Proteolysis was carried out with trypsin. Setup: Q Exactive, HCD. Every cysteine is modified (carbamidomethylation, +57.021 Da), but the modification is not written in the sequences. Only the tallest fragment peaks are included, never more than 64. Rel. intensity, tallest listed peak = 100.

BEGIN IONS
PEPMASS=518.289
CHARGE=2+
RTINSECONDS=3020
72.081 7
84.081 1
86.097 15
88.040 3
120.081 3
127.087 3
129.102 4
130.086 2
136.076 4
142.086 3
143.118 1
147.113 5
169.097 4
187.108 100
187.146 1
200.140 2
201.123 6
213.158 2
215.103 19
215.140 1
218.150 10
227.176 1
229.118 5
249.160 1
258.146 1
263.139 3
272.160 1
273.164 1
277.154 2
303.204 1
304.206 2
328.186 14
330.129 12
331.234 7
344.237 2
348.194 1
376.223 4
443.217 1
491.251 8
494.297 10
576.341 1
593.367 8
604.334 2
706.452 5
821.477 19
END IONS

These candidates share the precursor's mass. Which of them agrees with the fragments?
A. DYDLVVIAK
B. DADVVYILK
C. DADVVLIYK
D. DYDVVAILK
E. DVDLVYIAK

E, namely DVDLVYIAK.

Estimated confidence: 0.99
Identified fragments: 147.113 -> y1, 218.150 -> y2, 331.234 -> y3, 494.297 -> y4, 593.367 -> y5, 706.452 -> y6, 821.477 -> y7, 215.103 -> b2, 330.129 -> b3, 443.217 -> b4, 129.102 -> y1-H2O, 130.086 -> y1-NH3, 200.140 -> y2-H2O, 201.123 -> y2-NH3, 576.341 -> y5-NH3, 88.040 -> a1, 187.108 -> a2, 213.158 -> int. LV, 229.118 -> int. DL, 249.160 -> int. YI-CO, 263.139 -> int. VY, 277.154 -> int. YI, 328.186 -> int. VDL, 348.194 -> int. YIA, 376.223 -> int. LVY, 491.251 -> int. DLVY, 72.081 -> Imm-V, 84.081 -> Imm-K-NH3, 86.097 -> Imm-L/I, 136.076 -> Imm-Y